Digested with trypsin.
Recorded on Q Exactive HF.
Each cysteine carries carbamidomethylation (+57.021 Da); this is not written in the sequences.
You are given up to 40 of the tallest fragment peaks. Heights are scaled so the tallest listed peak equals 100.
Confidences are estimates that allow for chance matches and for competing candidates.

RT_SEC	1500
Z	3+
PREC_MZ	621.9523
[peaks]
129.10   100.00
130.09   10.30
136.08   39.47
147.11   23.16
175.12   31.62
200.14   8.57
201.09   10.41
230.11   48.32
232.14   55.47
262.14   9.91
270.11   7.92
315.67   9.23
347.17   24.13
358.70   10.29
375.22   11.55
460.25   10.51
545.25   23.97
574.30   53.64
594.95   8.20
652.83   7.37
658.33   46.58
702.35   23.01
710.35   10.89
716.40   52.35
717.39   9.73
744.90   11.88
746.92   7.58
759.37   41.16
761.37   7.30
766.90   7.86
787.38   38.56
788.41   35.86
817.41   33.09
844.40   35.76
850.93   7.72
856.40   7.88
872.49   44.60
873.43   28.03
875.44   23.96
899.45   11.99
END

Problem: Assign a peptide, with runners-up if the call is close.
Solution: AMRDAIEGM[+15.9949]NGQNLDGR
Confidence: 0.99
Other contenders: none in contention

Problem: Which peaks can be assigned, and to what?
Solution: y(2) = 232.14 | y(5) = 574.30 | b(6) = 658.33 | y(7) = 759.37 | b(7) = 787.38 | b(8) = 844.40 | y(1) = 175.12 | y(8) = 873.43 | y(3) = 347.17 | b(5) = 545.25 | y(6) = 702.35 | y(4) = 460.25 | y(8)-NH3 = 856.40

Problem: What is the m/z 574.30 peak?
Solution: The signal at m/z 574.30 is annotated y(5): the last 5 residues (NLDGR), charge 1+.

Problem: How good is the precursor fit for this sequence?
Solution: Expected m/z 621.9527; deviation -0.7 ppm.